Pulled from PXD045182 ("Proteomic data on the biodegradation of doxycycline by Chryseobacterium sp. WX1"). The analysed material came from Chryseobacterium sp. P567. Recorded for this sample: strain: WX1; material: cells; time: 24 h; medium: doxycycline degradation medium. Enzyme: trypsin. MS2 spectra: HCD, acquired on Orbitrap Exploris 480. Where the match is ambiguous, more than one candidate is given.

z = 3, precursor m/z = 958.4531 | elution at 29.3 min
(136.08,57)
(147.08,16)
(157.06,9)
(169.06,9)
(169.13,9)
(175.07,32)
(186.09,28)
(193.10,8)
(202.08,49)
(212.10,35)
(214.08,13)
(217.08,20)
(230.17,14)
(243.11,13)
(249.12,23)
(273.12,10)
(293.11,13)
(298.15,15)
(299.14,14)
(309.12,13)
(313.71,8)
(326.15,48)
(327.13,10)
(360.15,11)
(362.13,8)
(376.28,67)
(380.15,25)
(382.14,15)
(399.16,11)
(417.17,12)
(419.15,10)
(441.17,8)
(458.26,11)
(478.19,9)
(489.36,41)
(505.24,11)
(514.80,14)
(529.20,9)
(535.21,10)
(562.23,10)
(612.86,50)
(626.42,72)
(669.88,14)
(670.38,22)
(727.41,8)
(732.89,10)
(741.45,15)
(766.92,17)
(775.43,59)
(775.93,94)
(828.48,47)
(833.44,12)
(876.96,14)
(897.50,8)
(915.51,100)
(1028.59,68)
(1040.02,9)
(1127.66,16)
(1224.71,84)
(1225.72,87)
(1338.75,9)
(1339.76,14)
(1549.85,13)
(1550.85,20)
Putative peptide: SSGQGYSEYYSDPNNPVLSSDHLK(+229.16)
Posterior probability: 99%
Modifications: a TMT 6/10/11-plex tag on K24
Chemical formula: C122[13C]4H186N31[15N]O45
Intensity explained: 85%
Bond coverage: 14 of 23
Protein match: CocE/NonD family hydrolase (EU348_04825, A0A411DJI7)
Observed mass: 2872.337 Da
Fragment ions: 136.08 = immonium Y, 147.08 = a2, 157.06 = b2-H2O, 175.07 = b2, 186.09 = internal-GQ, 212.10 = internal-PN, 214.08 = b3-H2O, 217.08 = internal-SE, 230.17 = intact tag, 243.11 = internal-GQG, 273.12 = internal-SGQ, 293.11 = internal-EY, 313.71 = y3²⁺, 326.15 = internal-PNN, 327.13 = internal-DPN, 360.15 = b4, 362.13 = internal-YSE-H2O, 376.28 = y1, 380.15 = internal-YSE, 399.16 = b5-H2O, 417.17 = b5, 441.17 = internal-DPNN, 458.26 = y6²⁺, 489.36 = y2, 514.80 = y7²⁺, 529.20 = internal-YYSD, 562.23 = b6-H2O, 612.86 = y9²⁺, 626.42 = y3, 669.88 = y10²⁺, 670.38 = y10²⁺ 13C, 741.45 = y4, 766.92 = y12-NH3²⁺, 775.43 = y12²⁺, 775.93 = y12²⁺ 13C, 828.48 = y5, 897.50 = y6-H2O, 915.51 = y6, 1028.59 = y7, 1127.66 = y8, 1224.71 = y9, 1225.72 = y9 13C, 1338.75 = y10, 1339.76 = y10 13C, 1549.85 = y12, 1550.85 = y12 13C